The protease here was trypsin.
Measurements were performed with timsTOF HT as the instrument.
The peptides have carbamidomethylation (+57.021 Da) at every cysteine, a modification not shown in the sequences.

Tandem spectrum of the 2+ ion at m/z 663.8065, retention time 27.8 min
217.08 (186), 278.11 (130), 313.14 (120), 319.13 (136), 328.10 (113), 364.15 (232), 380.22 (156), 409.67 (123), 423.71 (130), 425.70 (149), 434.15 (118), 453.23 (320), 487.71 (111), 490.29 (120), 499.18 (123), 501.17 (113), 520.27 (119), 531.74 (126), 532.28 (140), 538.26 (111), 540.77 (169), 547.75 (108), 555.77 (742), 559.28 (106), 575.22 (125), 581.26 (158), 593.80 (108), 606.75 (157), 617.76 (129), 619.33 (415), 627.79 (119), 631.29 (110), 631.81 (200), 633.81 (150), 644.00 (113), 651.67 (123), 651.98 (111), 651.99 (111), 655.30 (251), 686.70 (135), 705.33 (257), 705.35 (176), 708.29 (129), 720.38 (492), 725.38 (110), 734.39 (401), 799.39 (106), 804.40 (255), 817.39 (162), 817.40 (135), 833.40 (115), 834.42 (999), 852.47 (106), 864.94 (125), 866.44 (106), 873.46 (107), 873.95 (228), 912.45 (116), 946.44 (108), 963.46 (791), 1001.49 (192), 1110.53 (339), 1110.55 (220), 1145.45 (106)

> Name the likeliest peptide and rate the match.
SEFENTEETIK
Estimated confidence: confident, 99%
Close rivals: -

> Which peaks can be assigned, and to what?
490.29 = y4; 619.33 = y5; 720.38 = y6; 834.42 = y7; 963.46 = y8; 1110.53 = y9; 555.77 = y9 2+; 217.08 = b2; 364.15 = b3; 708.29 = b6; 817.39 = y7-NH3; 946.44 = y8-NH3; 655.30 = parent-NH3 2+

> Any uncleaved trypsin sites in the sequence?
There are none.

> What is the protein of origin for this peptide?
Ferritin-like diiron domain-containing protein (NEF87_001683, A0ABY6HPF2), residues 80 to 90.

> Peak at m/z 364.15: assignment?
m/z: 364.15 | Ion: b3 | Description: the first 3 residues (SEF), charge 1+